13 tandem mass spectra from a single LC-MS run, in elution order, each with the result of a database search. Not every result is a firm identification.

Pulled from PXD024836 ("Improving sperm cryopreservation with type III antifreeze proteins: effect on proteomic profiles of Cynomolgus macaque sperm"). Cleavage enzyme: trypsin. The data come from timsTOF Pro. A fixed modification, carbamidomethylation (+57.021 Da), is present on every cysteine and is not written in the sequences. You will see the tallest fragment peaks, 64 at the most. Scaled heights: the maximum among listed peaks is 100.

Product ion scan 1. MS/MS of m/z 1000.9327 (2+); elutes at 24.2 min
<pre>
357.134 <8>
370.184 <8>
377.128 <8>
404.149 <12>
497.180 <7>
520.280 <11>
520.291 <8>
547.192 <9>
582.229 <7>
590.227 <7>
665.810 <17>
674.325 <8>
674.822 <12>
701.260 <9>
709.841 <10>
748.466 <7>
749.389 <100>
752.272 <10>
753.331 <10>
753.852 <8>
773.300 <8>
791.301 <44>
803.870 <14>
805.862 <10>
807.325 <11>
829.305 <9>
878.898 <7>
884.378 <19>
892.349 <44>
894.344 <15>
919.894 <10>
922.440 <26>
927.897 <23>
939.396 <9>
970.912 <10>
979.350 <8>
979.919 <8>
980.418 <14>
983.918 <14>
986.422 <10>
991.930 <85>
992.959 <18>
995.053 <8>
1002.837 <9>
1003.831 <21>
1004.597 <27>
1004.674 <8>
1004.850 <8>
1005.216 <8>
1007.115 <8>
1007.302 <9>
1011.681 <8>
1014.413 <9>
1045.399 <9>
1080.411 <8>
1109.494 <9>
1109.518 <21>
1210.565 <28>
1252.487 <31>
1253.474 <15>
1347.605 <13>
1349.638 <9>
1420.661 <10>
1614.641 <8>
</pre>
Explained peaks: 749.389 y7 | 991.930 precursor-H2O^2+ | 791.301 b7 | 892.349 b8 | 1252.487 b12 | 1210.565 y12 | 1109.518 y11 | 665.810 y13-NH3^2+ | 803.870 y16^2+ | 1347.605 y13 | 674.822 y13^2+ M+1 | 709.841 y14^2+ | 520.291 y4 | 377.128 b3-H2O | 674.325 y13^2+ | 773.300 b7-H2O
Peptide candidates:
  FSCTSAHTSTGDGTAMITR (confidence 90%)
Molecular formula: C80H129N25O31S2 | Calculated monoisotopic mass: 1999.8728 Da | Precursor error: -11.0 ppm | Neutral mass: 1999.851 Da | Cleavage: one end was not made by the enzyme | Order not shown by the fragments: F1-C3, T4-S5, S9-D12, G13-A15, M16-R19

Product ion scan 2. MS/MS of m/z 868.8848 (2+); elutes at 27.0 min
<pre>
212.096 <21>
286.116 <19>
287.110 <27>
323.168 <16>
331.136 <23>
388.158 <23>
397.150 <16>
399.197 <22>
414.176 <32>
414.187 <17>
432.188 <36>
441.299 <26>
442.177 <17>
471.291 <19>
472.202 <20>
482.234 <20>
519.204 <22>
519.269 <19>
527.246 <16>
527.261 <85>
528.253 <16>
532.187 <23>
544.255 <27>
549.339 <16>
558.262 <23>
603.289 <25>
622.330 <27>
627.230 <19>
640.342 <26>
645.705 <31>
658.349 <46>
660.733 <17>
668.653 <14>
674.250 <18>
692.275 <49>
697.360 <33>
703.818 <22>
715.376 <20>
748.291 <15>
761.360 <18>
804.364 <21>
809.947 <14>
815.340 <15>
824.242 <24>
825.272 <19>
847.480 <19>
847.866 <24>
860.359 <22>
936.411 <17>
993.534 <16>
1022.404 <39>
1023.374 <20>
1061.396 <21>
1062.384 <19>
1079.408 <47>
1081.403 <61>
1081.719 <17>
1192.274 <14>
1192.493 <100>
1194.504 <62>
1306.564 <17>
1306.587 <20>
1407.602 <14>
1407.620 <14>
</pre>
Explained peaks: no ion series assigned
Peptide candidates: unassigned
Neutral mass: 1735.755 Da

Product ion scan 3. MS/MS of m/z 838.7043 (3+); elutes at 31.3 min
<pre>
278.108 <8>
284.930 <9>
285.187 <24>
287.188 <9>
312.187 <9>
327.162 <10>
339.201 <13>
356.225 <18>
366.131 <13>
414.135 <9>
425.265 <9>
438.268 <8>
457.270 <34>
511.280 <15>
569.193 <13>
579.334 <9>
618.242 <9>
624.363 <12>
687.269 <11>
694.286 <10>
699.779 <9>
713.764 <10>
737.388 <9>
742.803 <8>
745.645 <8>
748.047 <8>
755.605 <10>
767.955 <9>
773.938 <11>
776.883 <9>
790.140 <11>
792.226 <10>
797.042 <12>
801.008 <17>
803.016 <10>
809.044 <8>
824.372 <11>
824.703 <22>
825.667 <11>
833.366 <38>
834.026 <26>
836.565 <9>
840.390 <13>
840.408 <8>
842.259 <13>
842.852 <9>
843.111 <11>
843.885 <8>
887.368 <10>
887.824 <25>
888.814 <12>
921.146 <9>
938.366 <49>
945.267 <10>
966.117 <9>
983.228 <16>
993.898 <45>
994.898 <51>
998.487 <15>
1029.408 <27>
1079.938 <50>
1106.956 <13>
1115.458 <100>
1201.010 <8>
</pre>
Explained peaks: 1115.458 y20^2+ | 1079.938 y19^2+ | 993.898 y17^2+ | 457.270 b4 | 1029.408 y18^2+ | 887.824 y15^2+ | 285.187 b2 | 356.225 b3 | 801.008 y21^3+ | 511.280 b5-NH3 | 339.201 b3-NH3 | 624.363 b6-NH3 | 887.368 y8 | 618.242 y11^2+ | 699.779 y12^2+ | 1201.010 y21^2+
Peptide candidates:
  IK(carb)ATALVCSEYTCSGHGVCDSR (confidence 40%)
Neutral mass: 2513.091 Da

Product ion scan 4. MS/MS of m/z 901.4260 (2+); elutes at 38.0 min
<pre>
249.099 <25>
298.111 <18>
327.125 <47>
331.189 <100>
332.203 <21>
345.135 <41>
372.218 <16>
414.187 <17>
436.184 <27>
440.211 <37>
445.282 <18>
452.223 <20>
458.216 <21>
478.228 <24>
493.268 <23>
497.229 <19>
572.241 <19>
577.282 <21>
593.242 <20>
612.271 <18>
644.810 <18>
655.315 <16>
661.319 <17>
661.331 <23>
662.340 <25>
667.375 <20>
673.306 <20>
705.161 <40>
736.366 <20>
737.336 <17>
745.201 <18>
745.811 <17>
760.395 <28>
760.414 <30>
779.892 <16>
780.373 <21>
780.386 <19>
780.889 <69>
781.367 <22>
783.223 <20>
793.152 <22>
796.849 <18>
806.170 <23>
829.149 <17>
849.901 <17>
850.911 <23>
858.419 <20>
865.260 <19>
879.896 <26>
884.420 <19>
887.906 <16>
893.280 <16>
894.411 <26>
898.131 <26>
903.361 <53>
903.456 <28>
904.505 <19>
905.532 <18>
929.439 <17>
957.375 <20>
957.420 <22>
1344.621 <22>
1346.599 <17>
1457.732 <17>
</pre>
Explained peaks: 331.189 y3 | 327.125 b3-H2O | 345.135 b3 | 440.211 b4-H2O | 760.395 y7 | 661.331 y6 | 1344.621 y13 | 458.216 b4 | 497.229 b5-H2O | 780.386 y15^2+ M+1 | 1457.732 y14 | 655.315 b7 | 779.892 y15^2+
Peptide candidates:
  NETLGGT(-h2o)CLNVGCIPSK (confidence 35%)
Neutral mass: 1800.837 Da

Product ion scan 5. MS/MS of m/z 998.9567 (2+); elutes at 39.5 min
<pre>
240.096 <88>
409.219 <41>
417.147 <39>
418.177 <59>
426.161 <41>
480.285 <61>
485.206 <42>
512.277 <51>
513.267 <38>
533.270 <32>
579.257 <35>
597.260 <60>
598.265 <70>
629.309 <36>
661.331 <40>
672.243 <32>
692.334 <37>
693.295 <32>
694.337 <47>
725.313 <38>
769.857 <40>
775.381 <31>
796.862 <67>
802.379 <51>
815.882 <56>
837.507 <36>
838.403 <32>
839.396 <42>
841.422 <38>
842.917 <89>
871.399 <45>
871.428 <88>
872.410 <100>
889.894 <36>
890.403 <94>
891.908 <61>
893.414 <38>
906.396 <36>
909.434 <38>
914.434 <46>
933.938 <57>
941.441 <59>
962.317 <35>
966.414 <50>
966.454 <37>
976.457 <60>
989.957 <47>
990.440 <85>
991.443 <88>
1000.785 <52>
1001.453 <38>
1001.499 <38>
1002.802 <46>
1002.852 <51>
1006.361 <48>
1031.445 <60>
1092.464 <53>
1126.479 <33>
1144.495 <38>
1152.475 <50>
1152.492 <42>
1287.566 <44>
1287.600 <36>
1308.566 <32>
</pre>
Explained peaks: 871.428 y7 | 990.440 precursor-NH3^2+ | 597.260 b5 | 1031.445 y8 | 512.277 y4 | 989.957 precursor-H2O^2+ | 1287.566 y10 | 966.454 b8 | 692.334 b6-H2O | 889.894 y14^2+ | 579.257 b5-H2O | 1126.479 b9 | 838.403 b7
Peptide candidates:
  AFSQYLQQCPFDEHVK (confidence 80%)
Neutral mass: 1995.899 Da

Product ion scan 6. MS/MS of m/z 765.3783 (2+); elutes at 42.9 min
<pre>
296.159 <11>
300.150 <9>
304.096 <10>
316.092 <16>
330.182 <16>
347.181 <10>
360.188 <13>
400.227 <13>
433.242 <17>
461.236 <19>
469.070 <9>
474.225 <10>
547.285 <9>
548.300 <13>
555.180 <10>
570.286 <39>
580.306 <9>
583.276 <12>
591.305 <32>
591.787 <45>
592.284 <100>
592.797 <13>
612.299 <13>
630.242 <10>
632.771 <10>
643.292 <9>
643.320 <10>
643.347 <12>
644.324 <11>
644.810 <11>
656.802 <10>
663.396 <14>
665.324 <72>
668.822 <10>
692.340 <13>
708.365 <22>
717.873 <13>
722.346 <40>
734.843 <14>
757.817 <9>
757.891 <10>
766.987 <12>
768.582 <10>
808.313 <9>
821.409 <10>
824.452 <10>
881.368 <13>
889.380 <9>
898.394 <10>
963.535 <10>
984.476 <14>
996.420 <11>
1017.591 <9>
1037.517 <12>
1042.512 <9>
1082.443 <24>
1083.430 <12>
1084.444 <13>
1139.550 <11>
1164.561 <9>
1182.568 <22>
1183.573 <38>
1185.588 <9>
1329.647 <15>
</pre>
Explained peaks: 665.324 y11^2+ | 591.787 y10^2+ | 722.346 y6 | 591.305 y5 | 1182.568 y10 | 461.236 int PTYV | 330.182 b3-H2O | 1329.647 y11 | 984.476 y8 | 692.340 b12^2+ | 583.276 y10-NH3^2+ | 304.096 int MGD | 821.409 y7 | 656.802 y11-NH3^2+ | 1164.561 y10-H2O
Peptide candidates:
  VTFPTYVMGDTK(carb)K (confidence 70%)
  VTFPTYVMGDTKK(carb) (confidence 20%)
Same sequence; the site is what is uncertain.
Neutral mass: 1528.742 Da

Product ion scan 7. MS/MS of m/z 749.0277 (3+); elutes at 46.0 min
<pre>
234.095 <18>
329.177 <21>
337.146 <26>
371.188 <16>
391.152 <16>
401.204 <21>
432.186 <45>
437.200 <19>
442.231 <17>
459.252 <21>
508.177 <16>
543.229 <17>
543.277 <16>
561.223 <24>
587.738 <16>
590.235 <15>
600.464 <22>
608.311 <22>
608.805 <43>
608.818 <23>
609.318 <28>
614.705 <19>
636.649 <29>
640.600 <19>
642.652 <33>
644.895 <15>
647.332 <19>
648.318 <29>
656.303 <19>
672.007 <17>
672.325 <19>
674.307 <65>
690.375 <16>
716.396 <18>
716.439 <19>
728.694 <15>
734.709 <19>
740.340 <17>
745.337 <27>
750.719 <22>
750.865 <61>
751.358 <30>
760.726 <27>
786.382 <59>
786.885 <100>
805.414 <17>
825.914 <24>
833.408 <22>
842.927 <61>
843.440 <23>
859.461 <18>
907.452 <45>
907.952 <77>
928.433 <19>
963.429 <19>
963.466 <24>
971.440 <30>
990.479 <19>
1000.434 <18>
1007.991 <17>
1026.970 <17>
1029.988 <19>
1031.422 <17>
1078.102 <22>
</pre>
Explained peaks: 786.885 y15^2+ M+1 | 907.952 y17^2+ M+1 | 674.307 b6 | 750.865 y14^2+ | 842.927 y16^2+ | 786.382 y15^2+ | 432.186 b4 | 907.452 y17^2+ | 609.318 y5 | 745.337 b7 | 561.223 b5 | 608.311 y11^2+ | 656.303 b6-H2O | 859.461 y7 | 1026.970 b20-H2O^2+ | 371.188 int QEL
Peptide candidates:
  MTAQELAN(deam)GIPDSGHLYASIR (confidence 40%)
Neutral mass: 2244.061 Da

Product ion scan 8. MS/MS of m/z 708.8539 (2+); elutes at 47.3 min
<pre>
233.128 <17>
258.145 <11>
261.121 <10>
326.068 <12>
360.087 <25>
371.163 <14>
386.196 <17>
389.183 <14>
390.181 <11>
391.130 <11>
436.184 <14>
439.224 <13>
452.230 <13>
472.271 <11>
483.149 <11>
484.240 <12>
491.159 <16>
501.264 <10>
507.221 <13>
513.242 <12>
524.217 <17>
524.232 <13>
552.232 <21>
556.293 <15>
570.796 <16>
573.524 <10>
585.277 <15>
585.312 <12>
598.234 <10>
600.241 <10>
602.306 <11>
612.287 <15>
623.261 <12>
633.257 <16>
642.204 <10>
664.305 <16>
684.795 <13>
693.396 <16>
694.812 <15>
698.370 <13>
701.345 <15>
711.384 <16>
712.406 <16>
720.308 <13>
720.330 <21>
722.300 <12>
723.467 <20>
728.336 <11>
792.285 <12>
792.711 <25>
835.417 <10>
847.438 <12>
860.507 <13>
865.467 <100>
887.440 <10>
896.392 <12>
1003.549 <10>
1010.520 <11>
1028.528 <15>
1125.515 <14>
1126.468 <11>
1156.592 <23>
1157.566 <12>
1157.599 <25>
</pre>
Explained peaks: no ion series assigned
Peptide candidates: no reliable match
Neutral mass: 1415.693 Da

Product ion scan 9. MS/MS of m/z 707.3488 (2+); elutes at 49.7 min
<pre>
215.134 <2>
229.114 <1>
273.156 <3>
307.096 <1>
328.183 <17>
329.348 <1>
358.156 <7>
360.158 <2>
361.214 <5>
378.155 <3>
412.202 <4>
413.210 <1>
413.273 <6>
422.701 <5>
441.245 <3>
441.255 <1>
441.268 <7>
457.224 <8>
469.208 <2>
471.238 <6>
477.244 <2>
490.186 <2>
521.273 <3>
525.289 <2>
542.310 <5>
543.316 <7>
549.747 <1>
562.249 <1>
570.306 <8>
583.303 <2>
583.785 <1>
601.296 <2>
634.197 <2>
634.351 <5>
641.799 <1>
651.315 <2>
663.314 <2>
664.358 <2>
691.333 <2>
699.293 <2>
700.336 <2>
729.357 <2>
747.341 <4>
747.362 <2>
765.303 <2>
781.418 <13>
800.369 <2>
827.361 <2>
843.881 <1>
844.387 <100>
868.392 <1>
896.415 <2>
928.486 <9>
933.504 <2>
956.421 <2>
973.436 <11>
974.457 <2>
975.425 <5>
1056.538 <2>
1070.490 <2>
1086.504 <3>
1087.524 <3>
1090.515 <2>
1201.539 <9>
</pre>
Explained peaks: 844.387 y8 | 328.183 b3 | 973.436 y9 | 1201.539 y11 | 570.306 b5 | 457.224 int VDLE | 441.268 b4 | 358.156 int DLE | 413.273 a4 | 542.310 a5 | 361.214 y3 | 422.701 y8^2+ | 747.341 y7 | 1086.504 y10 | 956.421 y9-NH3 | 827.361 y8-NH3 | 641.799 y12-H2O^2+ | 229.114 int DL
Peptide candidates:
  LVDLEPGT(-h2o)MDSVR (confidence 50%)
  LVDLEPGTMD(-h2o)SVR (confidence 35%)
Same sequence; the site is what is uncertain.
Neutral mass: 1412.683 Da

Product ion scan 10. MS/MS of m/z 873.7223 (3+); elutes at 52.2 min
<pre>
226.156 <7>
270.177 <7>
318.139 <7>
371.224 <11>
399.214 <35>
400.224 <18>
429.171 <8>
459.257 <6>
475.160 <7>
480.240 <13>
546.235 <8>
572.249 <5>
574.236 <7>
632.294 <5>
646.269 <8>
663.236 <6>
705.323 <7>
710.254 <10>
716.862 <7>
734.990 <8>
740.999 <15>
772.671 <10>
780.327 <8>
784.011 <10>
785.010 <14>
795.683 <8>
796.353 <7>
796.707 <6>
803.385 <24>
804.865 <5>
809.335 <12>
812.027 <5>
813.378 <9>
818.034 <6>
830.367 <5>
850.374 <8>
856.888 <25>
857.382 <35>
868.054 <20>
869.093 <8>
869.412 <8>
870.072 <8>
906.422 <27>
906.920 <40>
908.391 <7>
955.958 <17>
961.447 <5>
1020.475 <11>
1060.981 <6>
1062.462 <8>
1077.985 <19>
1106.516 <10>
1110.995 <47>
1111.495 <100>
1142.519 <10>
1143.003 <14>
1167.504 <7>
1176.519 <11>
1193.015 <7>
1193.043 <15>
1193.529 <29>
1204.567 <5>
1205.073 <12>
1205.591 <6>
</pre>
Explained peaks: 906.920 y17^2+ M+1 | 857.382 y16^2+ M+1 | 906.422 y17^2+ | 856.888 y16^2+ | 868.054 precursor-NH3^3+ | 1077.985 y20^2+ | 955.958 y18^2+ | 1193.043 y22^2+ | 480.240 y4 | 1020.475 y19^2+ | 1106.516 y10 | 1142.519 y21^2+ | 813.378 y15^2+ | 318.139 b3-H2O | 804.865 y15-NH3^2+
Peptide candidates:
  AYTEDEVVSTDFVGDSHSSIFDAK (confidence 90%)
Molecular formula: C114H167N27O44 | Calculated monoisotopic mass: 2618.1660 Da | Precursor error: -8.0 ppm | Neutral mass: 2618.145 Da | Cleavage: one end was not made by the enzyme | Order not shown by the fragments: A1-Y2, T10-G14, D15-I20, F21-K24

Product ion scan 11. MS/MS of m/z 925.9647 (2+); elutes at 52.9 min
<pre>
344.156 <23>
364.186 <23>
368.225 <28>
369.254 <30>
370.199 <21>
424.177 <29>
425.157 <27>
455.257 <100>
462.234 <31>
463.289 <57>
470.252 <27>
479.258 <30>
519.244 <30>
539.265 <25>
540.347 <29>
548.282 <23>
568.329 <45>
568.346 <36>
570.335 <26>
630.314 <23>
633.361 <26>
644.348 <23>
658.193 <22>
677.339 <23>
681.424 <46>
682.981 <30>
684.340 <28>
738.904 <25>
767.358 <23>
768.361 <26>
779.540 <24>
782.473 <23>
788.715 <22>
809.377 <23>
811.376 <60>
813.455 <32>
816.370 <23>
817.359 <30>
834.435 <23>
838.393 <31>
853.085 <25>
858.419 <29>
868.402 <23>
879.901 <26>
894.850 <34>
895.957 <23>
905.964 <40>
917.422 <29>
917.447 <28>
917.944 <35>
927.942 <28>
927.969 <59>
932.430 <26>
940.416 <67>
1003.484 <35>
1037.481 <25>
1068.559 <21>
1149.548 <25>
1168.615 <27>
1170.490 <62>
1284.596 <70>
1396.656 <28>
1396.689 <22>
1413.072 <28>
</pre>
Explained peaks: 455.257 b4 | 940.416 y8 | 811.376 y14-NH3^2+ | 681.424 b6 | 568.346 b5 | 917.944 precursor-NH3^2+ M+1 | 540.347 a5 | 1396.656 y12 | 917.447 precursor-NH3^2+ | 782.473 b7 | 809.377 y7
Peptide candidates:
  VINQILTEMDGMSTKK(carb) (confidence 20%)
  VINQILTEMDGMSTK(carb)K (confidence 15%)
Same sequence; the site is what is uncertain.
Neutral mass: 1849.915 Da

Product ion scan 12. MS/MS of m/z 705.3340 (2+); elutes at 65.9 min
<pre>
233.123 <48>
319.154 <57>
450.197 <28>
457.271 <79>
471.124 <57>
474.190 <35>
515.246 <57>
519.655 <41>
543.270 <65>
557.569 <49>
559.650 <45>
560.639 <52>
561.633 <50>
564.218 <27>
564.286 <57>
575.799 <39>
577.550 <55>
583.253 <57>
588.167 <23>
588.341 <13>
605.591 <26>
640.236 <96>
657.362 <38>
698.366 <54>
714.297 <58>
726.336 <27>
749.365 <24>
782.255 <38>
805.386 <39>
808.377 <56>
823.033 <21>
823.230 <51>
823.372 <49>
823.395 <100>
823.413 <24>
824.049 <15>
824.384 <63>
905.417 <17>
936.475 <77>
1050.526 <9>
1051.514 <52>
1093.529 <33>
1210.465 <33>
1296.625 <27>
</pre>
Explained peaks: 823.395 y7 | 936.475 y8 | 319.154 y3 | 805.386 y7-H2O | 474.190 b4 | 450.197 y4 | 726.336 y6 | 1050.526 y9
Peptide candidates:
  DFPNLPYLMDGK (confidence 90%)
Molecular formula: C65H96N14O19S | Calculated monoisotopic mass: 1408.6697 Da | Precursor error: -11.5 ppm | Neutral mass: 1408.653 Da | Cleavage: one end was not made by the enzyme | Order not shown by the fragments: D1-P3, Y7-L8, D10-K12

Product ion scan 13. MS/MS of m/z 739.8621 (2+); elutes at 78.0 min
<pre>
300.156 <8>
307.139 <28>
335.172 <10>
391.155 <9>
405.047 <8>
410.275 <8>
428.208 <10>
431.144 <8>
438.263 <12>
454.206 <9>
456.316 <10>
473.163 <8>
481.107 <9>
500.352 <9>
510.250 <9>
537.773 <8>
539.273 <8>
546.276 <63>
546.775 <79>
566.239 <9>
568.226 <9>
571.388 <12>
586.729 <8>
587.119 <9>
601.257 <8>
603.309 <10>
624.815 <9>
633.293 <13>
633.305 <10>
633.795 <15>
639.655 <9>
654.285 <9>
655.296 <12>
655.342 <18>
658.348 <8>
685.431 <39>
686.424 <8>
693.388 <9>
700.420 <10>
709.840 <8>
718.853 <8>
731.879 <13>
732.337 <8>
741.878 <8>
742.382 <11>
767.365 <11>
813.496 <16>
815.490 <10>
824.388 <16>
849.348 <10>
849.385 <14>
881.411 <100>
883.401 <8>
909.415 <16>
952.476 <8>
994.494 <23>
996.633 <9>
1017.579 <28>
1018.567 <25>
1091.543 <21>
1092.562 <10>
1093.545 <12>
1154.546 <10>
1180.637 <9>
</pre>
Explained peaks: 881.411 y8 | 546.775 y10^2+ M+1 | 546.276 y10^2+ | 307.139 y2 | 994.494 y9 | 1091.543 y10 | 655.342 b6 | 824.388 y7 | 438.263 int PIGGL | 767.365 y6 | 654.285 y5 | 454.206 y3
Peptide candidates:
  (pyro)-EYLPIGGLAEFCK (confidence 65%)
Neutral mass: 1477.710 Da